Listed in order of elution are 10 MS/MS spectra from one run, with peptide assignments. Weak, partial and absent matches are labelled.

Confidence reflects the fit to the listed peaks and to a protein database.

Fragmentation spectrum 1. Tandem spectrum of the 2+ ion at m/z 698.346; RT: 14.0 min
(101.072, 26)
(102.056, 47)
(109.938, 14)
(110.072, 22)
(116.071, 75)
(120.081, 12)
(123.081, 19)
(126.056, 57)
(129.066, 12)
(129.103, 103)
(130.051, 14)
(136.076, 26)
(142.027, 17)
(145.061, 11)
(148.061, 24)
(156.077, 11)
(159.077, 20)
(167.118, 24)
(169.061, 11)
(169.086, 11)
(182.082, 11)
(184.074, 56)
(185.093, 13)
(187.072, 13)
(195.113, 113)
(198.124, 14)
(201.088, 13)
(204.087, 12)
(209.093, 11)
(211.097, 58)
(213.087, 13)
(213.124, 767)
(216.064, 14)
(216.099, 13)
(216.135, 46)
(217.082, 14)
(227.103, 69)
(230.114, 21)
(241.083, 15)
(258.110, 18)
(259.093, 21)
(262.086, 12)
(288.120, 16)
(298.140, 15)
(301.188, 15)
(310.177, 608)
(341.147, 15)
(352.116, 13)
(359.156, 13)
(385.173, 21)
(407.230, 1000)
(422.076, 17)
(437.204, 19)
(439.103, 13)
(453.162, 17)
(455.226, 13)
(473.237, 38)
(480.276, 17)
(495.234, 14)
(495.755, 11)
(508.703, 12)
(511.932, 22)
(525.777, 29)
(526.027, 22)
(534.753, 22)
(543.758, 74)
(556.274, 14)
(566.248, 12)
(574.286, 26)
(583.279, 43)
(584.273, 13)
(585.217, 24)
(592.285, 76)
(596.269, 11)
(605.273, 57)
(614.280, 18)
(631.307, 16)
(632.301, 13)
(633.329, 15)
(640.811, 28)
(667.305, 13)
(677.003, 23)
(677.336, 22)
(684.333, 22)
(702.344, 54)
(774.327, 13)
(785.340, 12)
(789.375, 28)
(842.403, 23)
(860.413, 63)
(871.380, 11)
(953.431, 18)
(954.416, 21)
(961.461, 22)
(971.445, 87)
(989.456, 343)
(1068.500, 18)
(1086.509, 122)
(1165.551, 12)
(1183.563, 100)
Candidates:
- SKQETQSAEPPPP (high)
PTMs: none
Elemental formula: C59H94N16O23
Calculated mass: 1394.6678 Da
From protein: CD99 antigen-like protein 2 (Cd99l2, Q8BIF0)
Location: 220-232
Peak identities: 116.071 = y1, 213.124 = y2, 310.177 = y3, 407.230 = y4, 216.135 = b2, 473.237 = b4, 574.286 = b5, 702.344 = b6, 789.375 = b7, 860.413 = b8, 989.456 = b9, 495.234 = b9^2+, 1086.509 = b10, 543.758 = b10^2+, 1183.563 = b11, 592.285 = b11^2+, 640.811 = b12^2+, 195.113 = y2-18, 198.124 = b2-18, 455.226 = b4-18, 556.274 = b5-18, 684.333 = b6-18, 842.403 = b8-18, 971.445 = b9-18, 1068.500 = b10-18, 534.753 = b10-18^2+, 1165.551 = b11-18, 583.279 = b11-18^2+, 632.301 = b12-17^2+, 961.461 = a9, 159.077 = internal SA, 201.088 = internal AE, 209.093 = internal EP-18, 216.099 = internal QS, 227.103 = internal EP, 230.114 = internal TQ, 258.110 = internal QE, 288.120 = internal SAE, 298.140 = internal AEP, 341.147 = internal QET-18, 359.156 = internal QET, 385.173 = internal SAEP, 101.072 = Imm-Q, 102.056 = Imm-E

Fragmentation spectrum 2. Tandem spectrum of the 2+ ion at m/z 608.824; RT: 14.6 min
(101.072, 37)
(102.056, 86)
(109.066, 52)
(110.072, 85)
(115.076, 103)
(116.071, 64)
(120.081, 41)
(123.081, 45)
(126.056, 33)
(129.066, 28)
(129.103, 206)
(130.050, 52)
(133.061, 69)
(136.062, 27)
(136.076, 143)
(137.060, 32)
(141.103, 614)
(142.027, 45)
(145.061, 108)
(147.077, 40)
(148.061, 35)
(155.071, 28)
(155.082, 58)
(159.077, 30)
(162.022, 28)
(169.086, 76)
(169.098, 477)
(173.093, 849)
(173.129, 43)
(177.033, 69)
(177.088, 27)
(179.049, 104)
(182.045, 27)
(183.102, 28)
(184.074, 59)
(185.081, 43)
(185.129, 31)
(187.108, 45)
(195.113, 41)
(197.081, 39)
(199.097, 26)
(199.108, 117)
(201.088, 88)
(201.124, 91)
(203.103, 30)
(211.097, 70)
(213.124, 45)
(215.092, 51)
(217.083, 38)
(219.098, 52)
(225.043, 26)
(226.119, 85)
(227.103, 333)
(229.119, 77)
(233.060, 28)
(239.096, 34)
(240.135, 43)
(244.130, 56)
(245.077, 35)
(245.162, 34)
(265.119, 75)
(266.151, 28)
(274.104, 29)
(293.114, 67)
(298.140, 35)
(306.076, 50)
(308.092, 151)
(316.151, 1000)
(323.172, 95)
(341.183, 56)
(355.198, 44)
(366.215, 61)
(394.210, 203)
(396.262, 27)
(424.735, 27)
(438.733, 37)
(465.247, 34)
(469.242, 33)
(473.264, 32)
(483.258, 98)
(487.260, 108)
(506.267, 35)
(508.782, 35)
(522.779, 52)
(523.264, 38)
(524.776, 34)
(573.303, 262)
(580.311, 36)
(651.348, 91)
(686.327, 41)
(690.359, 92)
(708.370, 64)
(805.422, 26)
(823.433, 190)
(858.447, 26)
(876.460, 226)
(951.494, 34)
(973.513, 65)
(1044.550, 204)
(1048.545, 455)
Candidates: no reliable match

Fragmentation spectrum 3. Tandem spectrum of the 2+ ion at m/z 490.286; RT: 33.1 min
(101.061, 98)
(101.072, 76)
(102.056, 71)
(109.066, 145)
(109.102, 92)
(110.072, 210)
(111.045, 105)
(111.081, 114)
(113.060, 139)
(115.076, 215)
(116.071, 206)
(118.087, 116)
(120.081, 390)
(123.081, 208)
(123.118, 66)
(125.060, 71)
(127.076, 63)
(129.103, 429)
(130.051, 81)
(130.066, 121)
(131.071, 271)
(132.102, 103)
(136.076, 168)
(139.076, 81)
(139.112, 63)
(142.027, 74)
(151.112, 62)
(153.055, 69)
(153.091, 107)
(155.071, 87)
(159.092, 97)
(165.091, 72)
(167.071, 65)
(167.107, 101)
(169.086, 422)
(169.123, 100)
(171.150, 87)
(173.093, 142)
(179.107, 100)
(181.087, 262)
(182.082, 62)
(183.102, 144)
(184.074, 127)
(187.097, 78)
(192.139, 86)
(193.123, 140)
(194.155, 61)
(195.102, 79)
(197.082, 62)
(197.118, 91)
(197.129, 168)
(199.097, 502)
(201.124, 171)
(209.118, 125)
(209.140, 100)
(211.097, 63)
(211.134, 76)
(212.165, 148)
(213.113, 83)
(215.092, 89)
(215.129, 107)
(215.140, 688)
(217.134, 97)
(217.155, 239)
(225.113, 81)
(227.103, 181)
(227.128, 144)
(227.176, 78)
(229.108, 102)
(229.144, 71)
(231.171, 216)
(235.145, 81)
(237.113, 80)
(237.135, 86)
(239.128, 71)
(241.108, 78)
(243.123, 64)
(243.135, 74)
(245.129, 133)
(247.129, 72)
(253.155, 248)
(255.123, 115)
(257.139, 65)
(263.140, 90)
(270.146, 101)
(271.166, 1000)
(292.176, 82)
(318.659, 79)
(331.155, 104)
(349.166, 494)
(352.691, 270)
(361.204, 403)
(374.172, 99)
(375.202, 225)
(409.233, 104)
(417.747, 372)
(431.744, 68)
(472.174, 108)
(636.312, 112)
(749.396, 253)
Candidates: none found

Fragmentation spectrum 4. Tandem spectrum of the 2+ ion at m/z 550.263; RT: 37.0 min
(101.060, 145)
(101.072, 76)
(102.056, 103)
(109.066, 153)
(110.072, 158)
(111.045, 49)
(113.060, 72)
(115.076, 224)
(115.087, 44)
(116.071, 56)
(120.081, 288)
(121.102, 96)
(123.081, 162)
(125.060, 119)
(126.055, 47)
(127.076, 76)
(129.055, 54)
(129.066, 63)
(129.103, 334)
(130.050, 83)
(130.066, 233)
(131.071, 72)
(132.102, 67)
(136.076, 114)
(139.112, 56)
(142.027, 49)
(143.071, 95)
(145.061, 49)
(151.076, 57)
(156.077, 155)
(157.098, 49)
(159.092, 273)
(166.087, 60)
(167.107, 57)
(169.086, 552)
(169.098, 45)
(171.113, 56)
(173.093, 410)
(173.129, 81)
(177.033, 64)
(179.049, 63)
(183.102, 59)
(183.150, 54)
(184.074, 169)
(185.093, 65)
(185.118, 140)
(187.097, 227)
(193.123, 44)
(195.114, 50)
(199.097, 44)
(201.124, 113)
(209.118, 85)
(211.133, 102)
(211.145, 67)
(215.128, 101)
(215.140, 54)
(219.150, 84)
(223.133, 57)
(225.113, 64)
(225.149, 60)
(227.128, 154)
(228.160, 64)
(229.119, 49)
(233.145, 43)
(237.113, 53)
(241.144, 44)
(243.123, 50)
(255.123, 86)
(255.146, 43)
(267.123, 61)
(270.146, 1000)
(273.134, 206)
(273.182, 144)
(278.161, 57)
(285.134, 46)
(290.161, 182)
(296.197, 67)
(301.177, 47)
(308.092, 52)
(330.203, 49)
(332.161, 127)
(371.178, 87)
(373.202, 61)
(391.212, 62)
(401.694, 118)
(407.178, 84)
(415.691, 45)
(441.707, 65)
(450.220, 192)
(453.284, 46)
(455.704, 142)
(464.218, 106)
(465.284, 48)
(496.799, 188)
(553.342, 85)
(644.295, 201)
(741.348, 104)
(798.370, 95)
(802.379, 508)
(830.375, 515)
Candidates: unknown

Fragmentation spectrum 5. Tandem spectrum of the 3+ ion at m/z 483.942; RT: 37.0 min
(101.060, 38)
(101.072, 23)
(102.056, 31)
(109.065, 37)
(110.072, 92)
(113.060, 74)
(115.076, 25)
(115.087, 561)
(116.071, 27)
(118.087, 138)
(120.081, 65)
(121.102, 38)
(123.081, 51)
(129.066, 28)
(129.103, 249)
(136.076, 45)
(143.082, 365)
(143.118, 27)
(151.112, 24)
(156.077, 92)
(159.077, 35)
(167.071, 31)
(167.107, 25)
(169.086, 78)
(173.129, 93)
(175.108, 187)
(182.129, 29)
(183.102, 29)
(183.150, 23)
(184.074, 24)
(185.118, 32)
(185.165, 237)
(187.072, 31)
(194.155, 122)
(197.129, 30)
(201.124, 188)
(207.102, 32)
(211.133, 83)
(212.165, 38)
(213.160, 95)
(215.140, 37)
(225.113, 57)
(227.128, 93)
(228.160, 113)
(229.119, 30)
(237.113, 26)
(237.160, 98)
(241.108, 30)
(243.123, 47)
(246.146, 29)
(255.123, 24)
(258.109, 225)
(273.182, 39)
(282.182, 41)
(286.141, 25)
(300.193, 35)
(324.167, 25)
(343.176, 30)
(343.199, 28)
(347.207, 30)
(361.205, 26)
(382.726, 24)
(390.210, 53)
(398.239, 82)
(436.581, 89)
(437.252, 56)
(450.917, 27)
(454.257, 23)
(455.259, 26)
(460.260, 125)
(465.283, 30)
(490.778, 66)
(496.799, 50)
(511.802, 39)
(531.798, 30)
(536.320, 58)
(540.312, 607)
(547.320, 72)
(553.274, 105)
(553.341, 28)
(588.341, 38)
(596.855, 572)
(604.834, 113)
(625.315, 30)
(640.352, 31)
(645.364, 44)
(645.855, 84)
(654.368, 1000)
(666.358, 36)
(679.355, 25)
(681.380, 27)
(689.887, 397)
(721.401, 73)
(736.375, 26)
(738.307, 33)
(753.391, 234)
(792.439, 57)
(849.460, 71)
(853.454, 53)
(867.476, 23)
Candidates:
- AADLGLKRGYRMV (high)
PTMs: none
Elemental formula: C63H108N20O17S
Calculated mass: 1448.7922 Da
From protein: Adenosine 5'-monophosphoramidase HINT1 (Hint1, P70349)
Location: 85-97
Peak identities: 118.087 = y1, 625.315 = y5, 455.259 = y7^2+, 511.802 = y8^2+, 540.312 = y9^2+, 596.855 = y10^2+, 398.239 = y10^3+, 654.368 = y11^2+, 436.581 = y11^3+, 689.887 = y12^2+, 460.260 = y12^3+, 143.082 = b2, 258.109 = b3, 531.798 = y9-17^2+, 588.341 = y10-17^2+, 645.364 = y11-18^2+, 645.855 = y11-17^2+, 681.380 = y12-17^2+, 115.087 = a2, 159.077 = internal AD-28, 187.072 = internal AD, 201.124 = internal DL-28, 229.119 = internal DL, 286.141 = internal DLG, 136.076 = Imm-Y

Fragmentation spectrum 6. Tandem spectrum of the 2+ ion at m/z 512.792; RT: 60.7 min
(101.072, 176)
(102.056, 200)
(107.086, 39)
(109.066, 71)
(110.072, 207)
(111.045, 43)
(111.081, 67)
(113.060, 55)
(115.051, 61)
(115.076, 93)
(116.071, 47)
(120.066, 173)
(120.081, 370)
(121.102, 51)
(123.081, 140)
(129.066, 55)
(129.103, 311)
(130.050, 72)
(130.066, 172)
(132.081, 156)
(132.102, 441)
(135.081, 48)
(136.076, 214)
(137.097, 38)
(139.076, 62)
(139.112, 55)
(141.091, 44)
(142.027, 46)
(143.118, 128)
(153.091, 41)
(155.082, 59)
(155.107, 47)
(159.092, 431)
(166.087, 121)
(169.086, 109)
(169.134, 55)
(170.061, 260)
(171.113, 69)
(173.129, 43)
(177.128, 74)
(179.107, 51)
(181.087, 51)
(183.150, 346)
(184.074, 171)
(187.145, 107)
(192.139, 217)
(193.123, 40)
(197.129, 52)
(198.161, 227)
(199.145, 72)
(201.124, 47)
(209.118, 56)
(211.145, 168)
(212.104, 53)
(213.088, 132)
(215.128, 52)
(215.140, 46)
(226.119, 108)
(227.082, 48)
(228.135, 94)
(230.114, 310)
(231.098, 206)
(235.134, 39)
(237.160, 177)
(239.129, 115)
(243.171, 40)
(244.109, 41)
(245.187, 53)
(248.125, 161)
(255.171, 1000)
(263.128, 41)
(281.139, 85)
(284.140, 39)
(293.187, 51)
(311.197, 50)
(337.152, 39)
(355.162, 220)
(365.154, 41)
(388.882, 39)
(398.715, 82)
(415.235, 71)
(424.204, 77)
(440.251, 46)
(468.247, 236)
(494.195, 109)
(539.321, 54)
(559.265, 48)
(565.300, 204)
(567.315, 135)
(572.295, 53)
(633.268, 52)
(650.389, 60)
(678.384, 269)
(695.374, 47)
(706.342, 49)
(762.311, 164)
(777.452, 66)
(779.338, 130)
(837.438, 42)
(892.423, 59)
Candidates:
- PGAELVQTPL (low)
- PLPGAELVQT (very low)
The fragments do not clearly separate these candidates.
Peak identities for the leading candidate: 132.102 = y1, 155.082 = b2, 226.119 = b3, 355.162 = b4, 468.247 = b5, 567.315 = b6, 695.374 = b7, 211.145 = y2-18, 440.251 = y4-18, 539.321 = y5-18, 337.152 = b4-18, 101.072 = Imm-Q, 102.056 = Imm-E

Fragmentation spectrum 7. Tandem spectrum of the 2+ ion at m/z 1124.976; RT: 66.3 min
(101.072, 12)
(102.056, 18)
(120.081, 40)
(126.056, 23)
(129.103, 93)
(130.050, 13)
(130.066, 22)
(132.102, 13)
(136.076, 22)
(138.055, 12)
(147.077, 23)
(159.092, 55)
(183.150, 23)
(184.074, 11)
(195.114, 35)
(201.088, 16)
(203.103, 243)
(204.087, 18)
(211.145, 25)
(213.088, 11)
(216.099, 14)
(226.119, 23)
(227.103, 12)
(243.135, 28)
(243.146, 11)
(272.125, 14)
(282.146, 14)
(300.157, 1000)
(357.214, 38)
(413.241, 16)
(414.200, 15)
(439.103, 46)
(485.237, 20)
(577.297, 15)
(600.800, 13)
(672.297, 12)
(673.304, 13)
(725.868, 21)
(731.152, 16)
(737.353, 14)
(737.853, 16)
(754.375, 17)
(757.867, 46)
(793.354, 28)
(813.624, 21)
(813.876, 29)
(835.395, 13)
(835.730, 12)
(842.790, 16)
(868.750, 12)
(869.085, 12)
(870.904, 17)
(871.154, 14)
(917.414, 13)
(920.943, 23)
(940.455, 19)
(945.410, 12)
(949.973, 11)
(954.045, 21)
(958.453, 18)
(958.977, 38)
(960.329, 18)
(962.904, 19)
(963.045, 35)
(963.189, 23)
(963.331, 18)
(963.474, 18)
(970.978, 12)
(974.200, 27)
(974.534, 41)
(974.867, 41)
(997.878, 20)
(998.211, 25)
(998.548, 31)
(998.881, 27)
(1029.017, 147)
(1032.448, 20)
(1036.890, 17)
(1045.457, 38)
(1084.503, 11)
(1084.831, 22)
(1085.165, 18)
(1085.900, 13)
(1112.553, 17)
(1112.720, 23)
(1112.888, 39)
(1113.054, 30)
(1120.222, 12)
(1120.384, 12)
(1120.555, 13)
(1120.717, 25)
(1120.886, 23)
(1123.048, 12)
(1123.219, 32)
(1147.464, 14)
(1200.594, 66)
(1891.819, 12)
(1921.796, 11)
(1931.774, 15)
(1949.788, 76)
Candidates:
- ANQDKDSWSDEGDSDWLPPS (fairly high)
PTMs: none
Elemental formula: C95H133N25O39
Calculated mass: 2247.9192 Da
From protein: Pro-thyrotropin-releasing hormone (Trh, Q62361)
Location: 115-134
Peak identities: 203.103 = y2, 300.157 = y3, 413.241 = y4, 672.297 = b6, 945.410 = b8, 1032.448 = b9, 1147.464 = b10, 1949.788 = b17, 282.146 = y3-18, 1931.774 = b17-18, 917.414 = a8, 1921.796 = a17, 183.150 = internal LP-28, 195.114 = internal PP, 211.145 = internal LP, 101.072 = Imm-Q, 102.056 = Imm-E, 159.092 = Imm-W

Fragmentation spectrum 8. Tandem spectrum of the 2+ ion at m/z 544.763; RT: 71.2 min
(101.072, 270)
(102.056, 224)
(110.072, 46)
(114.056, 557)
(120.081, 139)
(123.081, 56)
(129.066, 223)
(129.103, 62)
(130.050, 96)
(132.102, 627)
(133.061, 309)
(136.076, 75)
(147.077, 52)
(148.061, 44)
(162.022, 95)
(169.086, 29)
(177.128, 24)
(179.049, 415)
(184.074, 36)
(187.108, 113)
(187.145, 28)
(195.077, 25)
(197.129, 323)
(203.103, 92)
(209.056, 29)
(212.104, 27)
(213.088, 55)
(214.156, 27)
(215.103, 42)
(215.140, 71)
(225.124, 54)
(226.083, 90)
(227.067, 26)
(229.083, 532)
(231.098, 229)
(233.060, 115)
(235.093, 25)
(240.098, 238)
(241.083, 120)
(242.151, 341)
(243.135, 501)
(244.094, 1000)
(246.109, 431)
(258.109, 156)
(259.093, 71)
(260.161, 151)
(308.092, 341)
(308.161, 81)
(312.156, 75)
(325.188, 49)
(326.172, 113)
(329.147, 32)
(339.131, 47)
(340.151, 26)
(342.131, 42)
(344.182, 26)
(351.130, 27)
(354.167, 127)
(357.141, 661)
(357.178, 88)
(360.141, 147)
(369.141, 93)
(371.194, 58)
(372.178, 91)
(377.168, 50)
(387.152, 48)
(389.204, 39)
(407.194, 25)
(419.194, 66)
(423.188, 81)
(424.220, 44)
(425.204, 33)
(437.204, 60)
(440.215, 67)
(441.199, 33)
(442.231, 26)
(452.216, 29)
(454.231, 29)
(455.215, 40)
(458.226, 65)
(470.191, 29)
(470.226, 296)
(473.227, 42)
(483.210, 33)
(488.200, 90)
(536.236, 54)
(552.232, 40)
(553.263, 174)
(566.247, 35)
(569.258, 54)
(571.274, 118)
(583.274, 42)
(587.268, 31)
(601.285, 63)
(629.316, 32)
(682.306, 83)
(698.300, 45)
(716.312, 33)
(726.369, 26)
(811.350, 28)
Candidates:
- [Acetyl]-ADQLTEEQI (high)
PTMs: acetylation on the N-terminus
Elemental formula: C45H73N11O20
Calculated mass: 1087.5033 Da
Peak identities: 132.102 = y1, 260.161 = y2, 389.204 = y3, 114.056 = b1, 229.083 = b2, 357.141 = b3, 470.226 = b4, 571.274 = b5, 242.151 = y2-18, 243.135 = y2-17, 371.194 = y3-18, 372.178 = y3-17, 601.285 = y5-18, 339.131 = b3-18, 452.216 = b4-18, 553.263 = b5-18, 682.306 = b6-18, 811.350 = b7-18, 329.147 = a3, 442.231 = a4, 326.172 = internal LTE-18, 342.131 = internal TEE-18, 344.182 = internal LTE, 357.178 = internal DQL, 360.141 = internal TEE, 369.141 = internal EEQ-18, 387.152 = internal EEQ, 458.226 = internal DQLT, 473.227 = internal LTEE, 488.200 = internal TEEQ, 101.072 = Imm-Q, 102.056 = Imm-E

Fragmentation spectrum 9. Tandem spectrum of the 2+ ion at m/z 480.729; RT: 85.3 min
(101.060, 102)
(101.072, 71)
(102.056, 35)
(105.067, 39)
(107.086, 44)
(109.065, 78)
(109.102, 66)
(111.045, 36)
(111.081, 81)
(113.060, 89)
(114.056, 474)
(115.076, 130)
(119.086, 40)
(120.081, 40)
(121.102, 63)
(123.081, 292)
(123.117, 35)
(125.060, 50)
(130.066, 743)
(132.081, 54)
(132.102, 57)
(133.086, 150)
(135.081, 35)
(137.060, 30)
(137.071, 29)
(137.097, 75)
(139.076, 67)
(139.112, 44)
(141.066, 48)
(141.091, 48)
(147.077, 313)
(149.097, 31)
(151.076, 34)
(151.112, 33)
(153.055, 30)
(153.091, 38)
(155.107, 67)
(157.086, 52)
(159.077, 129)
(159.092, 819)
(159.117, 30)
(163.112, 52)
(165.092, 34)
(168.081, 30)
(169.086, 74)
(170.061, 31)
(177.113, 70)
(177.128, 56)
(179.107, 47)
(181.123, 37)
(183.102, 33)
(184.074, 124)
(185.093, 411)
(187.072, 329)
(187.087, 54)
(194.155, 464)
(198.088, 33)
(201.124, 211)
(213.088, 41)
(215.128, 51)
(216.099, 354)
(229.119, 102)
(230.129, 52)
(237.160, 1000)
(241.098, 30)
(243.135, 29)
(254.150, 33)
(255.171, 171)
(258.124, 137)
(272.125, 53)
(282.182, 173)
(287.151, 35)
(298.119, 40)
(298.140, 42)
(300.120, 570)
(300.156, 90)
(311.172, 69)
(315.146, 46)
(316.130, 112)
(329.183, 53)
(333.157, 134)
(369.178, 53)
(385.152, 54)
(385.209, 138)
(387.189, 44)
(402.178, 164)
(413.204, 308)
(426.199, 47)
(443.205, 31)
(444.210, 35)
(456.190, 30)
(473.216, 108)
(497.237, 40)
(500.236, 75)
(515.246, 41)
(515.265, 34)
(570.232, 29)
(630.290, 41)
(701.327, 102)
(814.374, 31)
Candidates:
- [Acetyl]-AADISQWAG (fairly high)
PTMs: acetylation on the N-terminus
Elemental formula: C42H61N11O15
Calculated mass: 959.4349 Da
From protein: Phosphatidylethanolamine-binding protein 1 (Pebp1, P70296)
Location: 2-10
Peak identities: 147.077 = y2, 333.157 = y3, 114.056 = b1, 185.093 = b2, 300.120 = b3, 413.204 = b4, 500.236 = b5, 814.374 = b7, 315.146 = y3-18, 443.205 = y4-18, 272.125 = a3, 385.209 = a4, 300.156 = internal ADI, 311.172 = internal ISQ-18, 329.183 = internal ISQ, 387.189 = internal ADIS, 402.178 = internal SQW, 444.210 = internal DISQ, 473.216 = internal SQWA, 515.265 = internal ISQW, 101.072 = Imm-Q, 159.092 = Imm-W

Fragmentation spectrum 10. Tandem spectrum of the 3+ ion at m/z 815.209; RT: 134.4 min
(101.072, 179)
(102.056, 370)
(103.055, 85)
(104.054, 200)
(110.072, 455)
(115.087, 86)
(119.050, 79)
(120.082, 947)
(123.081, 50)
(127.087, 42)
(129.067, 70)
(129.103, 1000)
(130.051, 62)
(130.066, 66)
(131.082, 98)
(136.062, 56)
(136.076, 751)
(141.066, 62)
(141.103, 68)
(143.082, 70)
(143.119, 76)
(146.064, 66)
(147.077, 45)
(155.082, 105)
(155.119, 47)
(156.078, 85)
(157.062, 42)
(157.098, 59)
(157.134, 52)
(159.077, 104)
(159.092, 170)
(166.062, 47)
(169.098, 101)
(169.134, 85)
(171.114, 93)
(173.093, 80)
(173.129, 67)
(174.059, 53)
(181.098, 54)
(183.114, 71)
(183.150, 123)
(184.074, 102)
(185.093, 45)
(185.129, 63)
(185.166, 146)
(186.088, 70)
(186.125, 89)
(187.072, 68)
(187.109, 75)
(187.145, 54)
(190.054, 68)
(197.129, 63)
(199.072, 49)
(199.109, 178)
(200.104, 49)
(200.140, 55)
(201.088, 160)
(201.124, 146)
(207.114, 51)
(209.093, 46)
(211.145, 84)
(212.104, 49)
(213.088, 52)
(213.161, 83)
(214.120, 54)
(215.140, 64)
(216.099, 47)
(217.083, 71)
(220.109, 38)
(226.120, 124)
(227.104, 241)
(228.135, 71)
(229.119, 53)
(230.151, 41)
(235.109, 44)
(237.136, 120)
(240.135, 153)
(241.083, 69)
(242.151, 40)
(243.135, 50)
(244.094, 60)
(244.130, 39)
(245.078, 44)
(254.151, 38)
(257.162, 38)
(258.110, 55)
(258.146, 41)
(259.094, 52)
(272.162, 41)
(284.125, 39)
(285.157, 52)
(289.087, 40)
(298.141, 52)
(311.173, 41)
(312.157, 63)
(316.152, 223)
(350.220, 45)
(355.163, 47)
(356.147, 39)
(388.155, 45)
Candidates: none found

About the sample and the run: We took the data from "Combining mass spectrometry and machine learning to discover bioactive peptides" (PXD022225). The material is from Mus musculus. Heat-stabilized tissue extracted with 0.5% acetic acid or 6 M urea, 10 kDa MWCO filtration, C8 StageTips, no reduction/alkylation; nano-LC C18 160 min gradient on Q Exactive/QE HF, top6 HCD DDA. Sample conditions: material: brain; strain: C57BL/KS; genotype: Lepr db/+; health: lean control; time: age 15 weeks. Protease digestion: not performed. How were the ions fragmented? By HCD.